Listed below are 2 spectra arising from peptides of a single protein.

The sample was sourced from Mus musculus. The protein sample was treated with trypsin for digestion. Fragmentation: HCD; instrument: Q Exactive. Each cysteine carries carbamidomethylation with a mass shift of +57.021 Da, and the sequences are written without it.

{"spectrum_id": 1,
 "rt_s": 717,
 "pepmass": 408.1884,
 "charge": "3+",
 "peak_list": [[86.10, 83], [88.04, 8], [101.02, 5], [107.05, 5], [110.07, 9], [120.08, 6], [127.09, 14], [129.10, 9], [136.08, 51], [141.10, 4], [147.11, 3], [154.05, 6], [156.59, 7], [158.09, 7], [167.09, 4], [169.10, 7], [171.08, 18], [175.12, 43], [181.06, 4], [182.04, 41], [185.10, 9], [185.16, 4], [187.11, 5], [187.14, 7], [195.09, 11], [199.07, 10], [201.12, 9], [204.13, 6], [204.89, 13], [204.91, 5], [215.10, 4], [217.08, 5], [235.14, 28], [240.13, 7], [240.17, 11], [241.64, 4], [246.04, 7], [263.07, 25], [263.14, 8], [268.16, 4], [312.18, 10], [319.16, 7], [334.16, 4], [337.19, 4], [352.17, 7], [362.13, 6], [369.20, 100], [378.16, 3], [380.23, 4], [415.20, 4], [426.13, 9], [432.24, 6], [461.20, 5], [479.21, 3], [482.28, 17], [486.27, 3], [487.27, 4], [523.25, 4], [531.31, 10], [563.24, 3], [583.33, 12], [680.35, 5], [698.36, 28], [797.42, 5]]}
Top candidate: DM(+15.99)YVN(+0.98)TIGHR [0.99]
Assigned peaks: 86.10: immonium L/I, 88.04: a1, 110.07: immonium H, 136.08: immonium Y, 156.59: y2++, 158.09: y1-NH3, 167.09: GH-CO internal, 175.12: y1, 185.10: y3++, 187.11: VN(+0.98)-CO internal, 195.09: GH internal, 199.07: b2-CH4SO, 215.10: VN(+0.98) internal, 217.08: N(+0.98)T internal, 235.14: YV-CO internal, 241.64: y4++, 263.07: b2, 263.14: YV internal, 312.18: y2, 352.17: y3-NH3, 362.13: b3-CH4SO, 369.20: y3, 378.16: YVN(+0.98) internal, 426.13: b3, 461.20: b4-CH4SO, 479.21: YVN(+0.98)T internal, 482.28: y4, 583.33: y5, 680.35: y6-H2O, 698.36: y6, 797.42: y7

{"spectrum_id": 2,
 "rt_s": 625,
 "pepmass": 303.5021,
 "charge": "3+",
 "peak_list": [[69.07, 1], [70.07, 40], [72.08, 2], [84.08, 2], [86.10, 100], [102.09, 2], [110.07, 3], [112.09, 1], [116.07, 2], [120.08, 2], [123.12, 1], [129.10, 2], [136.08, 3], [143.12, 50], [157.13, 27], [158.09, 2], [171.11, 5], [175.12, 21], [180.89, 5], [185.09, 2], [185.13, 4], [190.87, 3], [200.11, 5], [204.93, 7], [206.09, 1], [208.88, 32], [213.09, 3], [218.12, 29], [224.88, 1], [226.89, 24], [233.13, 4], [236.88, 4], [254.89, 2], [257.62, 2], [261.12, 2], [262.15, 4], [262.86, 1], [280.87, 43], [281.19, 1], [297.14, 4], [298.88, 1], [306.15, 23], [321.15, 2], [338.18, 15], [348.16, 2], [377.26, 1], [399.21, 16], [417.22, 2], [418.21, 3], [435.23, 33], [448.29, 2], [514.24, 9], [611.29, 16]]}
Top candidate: LAIPDHSR [0.99]
Assigned peaks: 70.07: immonium P, 86.10: immonium L/I, 110.07: immonium H, 112.09: immonium R-NH3, 157.13: a2, 158.09: y1-NH3, 175.12: y1, 185.09: PD-CO internal, 185.13: b2, 200.11: y3++, 213.09: PD internal, 257.62: y4++, 262.15: y2, 297.14: y5-H2O++, 306.15: y5++, 377.26: b4-H2O, 399.21: y3, 514.24: y4, 611.29: y5

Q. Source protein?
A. Enoyl-CoA delta isomerase 1, mitochondrial (Eci1, P42125).

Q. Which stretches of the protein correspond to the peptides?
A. DMYVNTIGHR (178-187), LAIPDHSR (231-238).

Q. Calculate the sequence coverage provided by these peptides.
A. The protein has 289 residues and they cover 18 of them (6%).